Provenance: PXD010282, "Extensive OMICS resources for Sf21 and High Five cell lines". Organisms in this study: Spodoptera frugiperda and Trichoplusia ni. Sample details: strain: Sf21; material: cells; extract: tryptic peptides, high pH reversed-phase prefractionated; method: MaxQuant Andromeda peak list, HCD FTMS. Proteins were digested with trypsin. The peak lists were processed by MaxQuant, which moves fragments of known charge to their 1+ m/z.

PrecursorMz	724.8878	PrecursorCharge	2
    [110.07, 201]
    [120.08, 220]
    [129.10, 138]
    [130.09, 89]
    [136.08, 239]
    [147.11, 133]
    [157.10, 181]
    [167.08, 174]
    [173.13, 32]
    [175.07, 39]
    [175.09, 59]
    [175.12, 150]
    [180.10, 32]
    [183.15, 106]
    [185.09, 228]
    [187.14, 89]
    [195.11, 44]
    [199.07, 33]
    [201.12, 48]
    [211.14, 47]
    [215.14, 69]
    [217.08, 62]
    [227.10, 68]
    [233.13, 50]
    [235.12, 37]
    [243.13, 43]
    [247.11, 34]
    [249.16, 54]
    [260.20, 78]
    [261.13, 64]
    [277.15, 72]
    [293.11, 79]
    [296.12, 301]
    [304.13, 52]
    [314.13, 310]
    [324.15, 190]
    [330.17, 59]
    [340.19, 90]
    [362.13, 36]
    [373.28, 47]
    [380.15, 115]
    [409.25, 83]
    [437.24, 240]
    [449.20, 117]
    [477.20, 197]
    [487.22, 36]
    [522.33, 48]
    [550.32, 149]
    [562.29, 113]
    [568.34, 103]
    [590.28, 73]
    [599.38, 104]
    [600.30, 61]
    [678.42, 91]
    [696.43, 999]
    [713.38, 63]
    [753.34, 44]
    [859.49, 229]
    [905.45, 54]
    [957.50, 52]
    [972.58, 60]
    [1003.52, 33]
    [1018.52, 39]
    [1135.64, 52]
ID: PSEYLYPPEILK, probability 0.99
Chemical formula: C70H105N13O20
Monoisotopic mass: 1447.7599 Da
Backbone bonds with an ion: 9 of 11
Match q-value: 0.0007
Neutral mass: 1447.761 Da
What each peak is: {"y1": 147.11, "y2": 260.20, "y3": 373.28, "y5": 599.38, "y6": 696.43, "y7": 859.49, "y8": 972.58, "y9": 1135.64, "b2": 185.09, "b3": 314.13, "b4": 477.20, "b5": 590.28, "b6": 753.34, "y1-NH3": 130.09, "y6-H2O": 678.42, "b2-H2O": 167.08, "b3-H2O": 296.12, "a2": 157.10, "a4": 449.20, "a5": 562.29, "PP internal": 195.11, "SE-H2O internal": 199.07, "EI-CO internal": 215.14, "SE internal": 217.08, "PE internal": 227.10, "YP-CO internal": 233.13, "EI internal": 243.13, "YL-CO internal": 249.16, "YP internal": 261.13, "YL internal": 277.15, "EY internal": 293.11, "PPE internal": 324.15, "PEI internal": 340.19, "SEY-H2O internal": 362.13, "SEY internal": 380.15, "PPEI internal": 437.24, "YPPE internal": 487.22, "PPEIL internal": 550.32, "Y immonium": 136.08}